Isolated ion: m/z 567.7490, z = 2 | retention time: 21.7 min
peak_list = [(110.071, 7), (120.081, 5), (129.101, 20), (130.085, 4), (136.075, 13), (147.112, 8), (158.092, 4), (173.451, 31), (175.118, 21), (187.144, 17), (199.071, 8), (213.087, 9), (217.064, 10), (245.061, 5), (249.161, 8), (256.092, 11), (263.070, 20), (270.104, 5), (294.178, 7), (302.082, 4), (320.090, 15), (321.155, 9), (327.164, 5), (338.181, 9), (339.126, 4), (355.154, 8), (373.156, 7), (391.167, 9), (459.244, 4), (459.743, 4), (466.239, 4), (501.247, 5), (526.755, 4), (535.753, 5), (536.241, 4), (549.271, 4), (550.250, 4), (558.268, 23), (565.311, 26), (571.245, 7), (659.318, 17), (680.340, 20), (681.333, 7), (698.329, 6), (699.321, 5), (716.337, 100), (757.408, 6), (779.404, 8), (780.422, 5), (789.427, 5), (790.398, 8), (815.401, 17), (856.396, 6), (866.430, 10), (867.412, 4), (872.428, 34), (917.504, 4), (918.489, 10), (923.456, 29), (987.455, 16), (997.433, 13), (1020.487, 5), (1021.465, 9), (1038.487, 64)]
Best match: M[+15.9949]N[+0.9840]GVGTGYYR, 0.99
Modified residues: oxidation on M1 and deamidation on N2; Formula: C48H71N13O17S; Theoretical neutral mass: 1133.4812 Da; Share of listed intensity explained: 43%; Bonds covered: 9 of 9; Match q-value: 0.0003; From protein: MORN repeat protein (HMPREF0397_0588, D5RBK3); Position in protein: 279-288; Order taken from the database: none
Peak annotations: y1 175.118, y2 338.181, y3 501.247, y4 558.268, y5 659.318, y6 716.337, y7 815.401, y8 872.428, y9 987.455, b2 263.070, b3 320.090, y1-NH3 158.092, y2-NH3 321.155, y6-H2O 698.329, b2-CH4SO 199.071, b2-H2O 245.061, b3-CH4SO 256.092, b3-H2O 302.082, parent-CH4SO(2+) 535.753, imm. Y 136.075

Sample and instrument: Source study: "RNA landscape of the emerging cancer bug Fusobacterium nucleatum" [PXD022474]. Taxon: Fusobacterium nucleatum subsp. nucleatum ATCC 23726. Conditions of this sample: strain: ATCC 23726. The proteins underwent trypsin digestion. Peptides were fragmented with HCD and the spectra were recorded on Orbitrap Fusion.